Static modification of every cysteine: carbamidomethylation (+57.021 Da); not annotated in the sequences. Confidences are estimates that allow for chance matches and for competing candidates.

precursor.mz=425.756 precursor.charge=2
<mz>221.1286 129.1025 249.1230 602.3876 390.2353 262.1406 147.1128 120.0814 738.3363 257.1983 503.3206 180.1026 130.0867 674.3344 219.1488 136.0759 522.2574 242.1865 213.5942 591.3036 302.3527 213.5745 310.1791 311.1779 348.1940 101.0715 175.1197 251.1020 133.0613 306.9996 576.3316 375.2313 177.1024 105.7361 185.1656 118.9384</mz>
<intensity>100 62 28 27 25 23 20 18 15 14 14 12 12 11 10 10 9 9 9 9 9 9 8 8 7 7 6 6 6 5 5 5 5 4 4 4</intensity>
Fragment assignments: y2 +KD at 262.1406 | y3 +K at 390.2353 | y4 +I at 503.3206 | y5 +V at 602.3876 | y6^2 +F at 375.2313 | b2 +TF at 249.1230 | b3 +V at 348.1940 | a2 at 221.1286 | IK internal at 242.1865 | KK internal at 257.1983 | imm F at 120.0814
Assignment: TFVIKKD, probability 0.95
PTMs: none | Matched intensity: 51% | Bond coverage: 5 of 6 | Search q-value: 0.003 | Protein match: Mitochondrial distribution and morphology protein 38 (MDM38, Q08179) | Taxon: Saccharomyces cerevisiae | Observed mass: 849.497 Da | Stretches of unproven order: K6-D7

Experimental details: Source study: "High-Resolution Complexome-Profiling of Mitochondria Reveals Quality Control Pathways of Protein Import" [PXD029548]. The biological source of the sample is Saccharomyces cerevisiae. The sample: material: isolated mitochondria; extract: digitonin-solubilised protein complexes, blue native gel slice; fraction: gel slice 113. The proteins were cleaved with trypsin. These spectra were measured on Orbitrap Exploris 480.